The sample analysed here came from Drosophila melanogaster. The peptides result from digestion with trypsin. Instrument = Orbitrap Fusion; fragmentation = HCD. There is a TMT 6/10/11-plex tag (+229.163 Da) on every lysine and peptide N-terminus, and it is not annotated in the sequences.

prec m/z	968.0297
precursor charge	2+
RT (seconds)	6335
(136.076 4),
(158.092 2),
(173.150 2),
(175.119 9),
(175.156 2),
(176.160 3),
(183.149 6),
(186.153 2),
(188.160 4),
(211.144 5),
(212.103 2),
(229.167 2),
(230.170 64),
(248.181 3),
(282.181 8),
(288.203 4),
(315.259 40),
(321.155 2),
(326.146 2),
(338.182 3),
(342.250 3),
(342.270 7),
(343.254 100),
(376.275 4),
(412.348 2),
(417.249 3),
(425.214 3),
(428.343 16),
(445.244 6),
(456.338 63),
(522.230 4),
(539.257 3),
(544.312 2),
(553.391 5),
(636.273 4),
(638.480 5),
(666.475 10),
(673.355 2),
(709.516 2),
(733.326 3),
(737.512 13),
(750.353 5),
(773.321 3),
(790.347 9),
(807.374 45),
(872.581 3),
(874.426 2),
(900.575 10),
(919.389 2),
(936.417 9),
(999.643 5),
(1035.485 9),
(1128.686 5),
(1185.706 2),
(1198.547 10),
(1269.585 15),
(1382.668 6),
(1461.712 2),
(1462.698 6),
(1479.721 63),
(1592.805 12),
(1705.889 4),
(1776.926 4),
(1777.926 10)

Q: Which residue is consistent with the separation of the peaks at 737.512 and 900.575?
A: The spacing of 163.063 matches tyrosine (Y), whose residue mass is 163.063.

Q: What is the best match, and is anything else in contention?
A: LLPIAYVEGPNNSYR
Chance of being right: 99%
Other contenders: none

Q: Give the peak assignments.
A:
imm. Y: 136.076
y1-NH3: 158.092
y1: 175.119
LP-CO internal: 183.149
LP internal: 211.144
PN internal: 212.103
whole tag: 230.170
PIA internal: 282.181
a1: 315.259
y2-NH3: 321.155
PNN internal: 326.146
y2: 338.182
b1: 343.254
y3: 425.214
a2: 428.343
PIAY internal: 445.244
b2: 456.338
y4-NH3: 522.230
y4: 539.257
PIAYV internal: 544.312
b3: 553.391
y5-NH3: 636.273
a4: 638.480
b4: 666.475
PIAYVE internal: 673.355
a5: 709.516
y6-NH3: 733.326
b5: 737.512
y6: 750.353
y7-NH3: 790.347
y7: 807.374
a6: 872.581
b6: 900.575
y8-NH3: 919.389
y8: 936.417
b7: 999.643
y9: 1035.485
b8: 1128.686
b9: 1185.706
y10: 1198.547
y11: 1269.585
y12: 1382.668
y13-H2O: 1461.712
y13-NH3: 1462.698
y13: 1479.721
y14: 1592.805

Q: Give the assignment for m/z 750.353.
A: You are looking at y6 at m/z 750.353, which corresponds to the last 6 residues (PNNSYR), charge 1+.

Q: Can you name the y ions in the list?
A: y1, y2, y3, y4, y6, y7, y8, y9, y10, y11, y12, y13 and y14.

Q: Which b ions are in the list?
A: b1, b2, b3, b4, b5, b6, b7, b8 and b9.

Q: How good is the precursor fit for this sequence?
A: By calculation the m/z is 968.0305, which means an error of -0.8 ppm.